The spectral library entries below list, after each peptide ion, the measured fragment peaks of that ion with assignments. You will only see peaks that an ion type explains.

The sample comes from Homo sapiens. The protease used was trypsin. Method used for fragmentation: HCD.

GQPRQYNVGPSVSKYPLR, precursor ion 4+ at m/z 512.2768
155.08 8 internal GP
157.10 9 internal VG
158.09 10 a2
167.08 15 internal PS-H2O
169.06 63 b2-NH3
170.06 7 b2-NH3 isotope
175.12 44 y1
185.09 15 internal PS
186.09 51 b2
186.12 9 internal NV-CO
214.12 8 internal NV
216.13 17 internal SK
224.10 16 internal GPS-H2O
226.12 7 internal QP
242.11 15 internal GPS
254.16 14 internal PR
266.15 7 y4-NH3^2
368.23 12 y3-NH3
382.22 15 y6^2
385.26 53 y3
431.76 8 y7^2
475.28 11 y8^2
523.80 27 y9^2
545.28 10 internal PRQY
548.32 64 y4
552.32 38 y10^2
601.84 8 y11^2
621.01 24 y16^3
659.32 62 internal PRQYN
676.42 25 y5
745.44 8 y6-H2O
758.39 24 internal PRQYNV
763.45 100 y6
844.40 9 b7
862.51 24 y7
949.55 36 y8
1046.60 24 y9
1103.62 18 y10
Assignment confidence: 99%

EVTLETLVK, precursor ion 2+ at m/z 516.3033
102.06 25 a1
129.10 61 y1-H2O
130.09 42 y1-NH3
147.11 64 y1
201.12 100 a2
211.11 15 b2-H2O
229.12 17 b2
246.18 24 y2
312.15 25 b3-H2O
326.17 12 internal TLE-H2O
344.18 15 internal TLE
359.27 6 y3
460.31 29 y4
571.34 17 y5-H2O
589.35 70 y5
702.44 29 y6
803.49 55 y7
Assignment confidence: 99%

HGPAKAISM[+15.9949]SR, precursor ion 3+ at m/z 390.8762
110.07 77 imm(H)
127.09 5 internal GP-CO
155.08 8 internal GP
157.13 25 internal AI-CO
167.09 9 a2
175.12 10 y1
185.13 6 internal AI
195.09 42 b2
200.14 8 internal AK
226.12 10 internal GPA
262.15 6 y2
272.65 40 b6-H2O^2
274.13 3 b3-H2O
281.66 35 b6^2
297.19 15 internal PAK
305.16 6 y5^2
335.18 16 a4
338.20 9 b7^2
345.19 9 y10^3
354.22 7 internal GPAK
363.18 42 b4
369.54 26 p-CH4SO^3
369.88 32 p-CH4SO^3 isotope
404.72 7 y7^2
409.19 6 y3
432.22 98 y4-CH4SO
456.77 7 y9-CH4SO^2
485.28 10 y10-CH4SO^2
488.77 9 y9^2
491.28 29 b5
496.22 100 y4
517.28 21 y10^2
544.30 25 b6-H2O
545.31 60 y5-CH4SO
562.31 10 b6
609.31 43 y5
616.35 38 y6-CH4SO
680.34 39 y6
815.48 4 y8-CH4SO
Assignment confidence: 99%

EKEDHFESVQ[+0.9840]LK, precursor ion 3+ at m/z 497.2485
110.07 17 imm(H)
120.08 47 imm(F)
129.10 78 y1-H2O
130.09 28 y1-NH3
147.11 45 y1
159.11 6 internal SV-CO
187.11 7 internal SV
240.14 19 b2-H2O
242.19 9 y2-H2O
249.13 7 internal FE-CO
260.20 63 y2
277.12 6 internal FE
311.14 18 b5-H2O^2
316.15 9 internal ESV
371.23 9 y3-H2O
382.14 7 internal EDH
384.67 6 b6-H2O^2
389.24 7 y3
449.19 11 b7-H2O^2
484.21 12 b4-H2O
491.25 100 p-H2O^3
492.71 11 b8-H2O^2
494.77 9 y8^2
542.25 7 b9-H2O^2
575.35 30 y5
606.77 12 b10-H2O^2
607.80 16 y10-H2O^2
615.77 6 b10^2
616.80 16 y10^2
621.27 38 b5-H2O
639.28 9 b5
704.39 37 y6
851.46 16 y7
984.42 6 b8-H2O
1083.48 6 b9-H2O
1084.47 6 b9-NH3
1212.53 9 b10-H2O
Assignment confidence: 99%

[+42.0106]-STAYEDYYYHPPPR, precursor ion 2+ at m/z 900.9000
136.08 3 imm(Y)
175.12 15 y1
235.12 2 internal HP
272.17 6 y2
352.20 3 y3-NH3
369.23 21 y3
449.25 10 y4-NH3
466.28 100 y4
603.34 20 y5
709.27 14 b6
766.40 9 y6
872.34 6 b7
891.89 12 p-H2O^2
929.48 10 y7
1007.41 5 a8
1035.40 7 b8
1092.52 17 y8
1198.45 11 b9
1207.56 12 y9
1307.52 7 a10
1335.54 23 b10
1336.55 27 b10 isotope
Assignment confidence: 99%